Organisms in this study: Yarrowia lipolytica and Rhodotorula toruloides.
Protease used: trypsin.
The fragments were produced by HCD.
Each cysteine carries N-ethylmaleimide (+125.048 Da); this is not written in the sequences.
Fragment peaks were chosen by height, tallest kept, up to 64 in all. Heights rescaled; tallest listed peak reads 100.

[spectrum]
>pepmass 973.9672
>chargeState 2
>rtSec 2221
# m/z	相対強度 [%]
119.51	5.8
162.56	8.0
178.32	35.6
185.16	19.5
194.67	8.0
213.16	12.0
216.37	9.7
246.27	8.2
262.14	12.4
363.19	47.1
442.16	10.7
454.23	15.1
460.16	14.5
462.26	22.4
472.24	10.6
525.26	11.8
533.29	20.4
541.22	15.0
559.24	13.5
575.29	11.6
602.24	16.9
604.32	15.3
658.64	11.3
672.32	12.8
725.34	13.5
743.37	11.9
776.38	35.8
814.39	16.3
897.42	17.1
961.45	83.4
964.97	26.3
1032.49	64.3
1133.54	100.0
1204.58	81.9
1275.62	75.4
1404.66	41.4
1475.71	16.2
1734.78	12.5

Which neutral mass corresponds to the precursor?
1945.920 Da, from (m/z − 1.00728) × 2.

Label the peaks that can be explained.
185.16: a2, 213.16: b2, 262.14: y2, 363.19: y3, 454.23: b5-H2O, 462.26: y4, 472.24: b5, 525.26: b6-H2O, 533.29: y5, 604.32: y6, 672.32: b7, 725.34: b8-H2O, 776.38: y8, 814.39: b9, 897.42: b10-H2O, 961.45: y10, 964.97: precursor-H2O++, 1032.49: y11, 1133.54: y12, 1204.58: y13, 1275.62: y14, 1404.66: y15, 1734.78: y19

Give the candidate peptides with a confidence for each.
VLSGDAEAATAGQGDAAVTDK (prob. 0.99)

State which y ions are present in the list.
y2, y3, y4, y5, y6, y8, y10, y11, y12, y13, y14, y15 and y19.

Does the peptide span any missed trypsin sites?
No, none.

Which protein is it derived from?
Sec7 guanine nucleotide exchange factor (AAT19DRAFT_10321, A0A2T0A0G0, Rhodotorula toruloides), residues 36 to 56 (not unique: other genes encoding it, 1).

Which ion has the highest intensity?
At m/z 1133.54 the ion is y12, which denotes the last 12 residues (TAGQGDAAVTDK), charge 1+.